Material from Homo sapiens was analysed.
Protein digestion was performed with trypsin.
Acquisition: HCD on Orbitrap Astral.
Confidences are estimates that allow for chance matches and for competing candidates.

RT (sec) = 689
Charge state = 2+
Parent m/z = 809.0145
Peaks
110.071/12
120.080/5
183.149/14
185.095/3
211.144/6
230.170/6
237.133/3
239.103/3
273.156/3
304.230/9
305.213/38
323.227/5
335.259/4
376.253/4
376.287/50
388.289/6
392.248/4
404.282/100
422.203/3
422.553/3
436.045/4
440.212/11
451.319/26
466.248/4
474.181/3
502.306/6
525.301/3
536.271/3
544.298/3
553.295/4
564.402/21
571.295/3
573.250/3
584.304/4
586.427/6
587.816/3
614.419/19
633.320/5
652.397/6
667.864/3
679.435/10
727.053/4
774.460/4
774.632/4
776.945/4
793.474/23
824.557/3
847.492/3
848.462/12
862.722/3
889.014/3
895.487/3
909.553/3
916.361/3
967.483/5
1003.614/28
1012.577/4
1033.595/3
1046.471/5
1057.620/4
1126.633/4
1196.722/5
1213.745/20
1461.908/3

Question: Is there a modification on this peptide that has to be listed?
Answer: Yes. Modification list: a TMTpro tag on the N-terminus and a TMTpro tag on K9.

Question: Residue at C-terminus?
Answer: K, lysine.

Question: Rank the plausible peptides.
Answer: [+304.2071]-VPLPINDLK[+304.2071]
Probability: 0.98

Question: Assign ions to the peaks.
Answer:
183.15	PL-CO internal
211.14	PL internal
305.21	tag ion
376.29	a1
404.28	b1
440.21	PIND internal
451.32	y1
502.31	y6++
553.30	PINDL internal
564.40	y2
586.43	a3
614.42	b3
679.44	y3
793.47	y4
824.56	b5
1003.61	y6
1196.72	y8-NH3
1213.75	y8

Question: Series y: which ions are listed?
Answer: y1, y2, y3, y4, y6 and y8.

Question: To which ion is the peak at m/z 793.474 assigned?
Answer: The annotation at m/z 793.474 is y4, which stands for the last 4 residues (NDLK), charge 1+.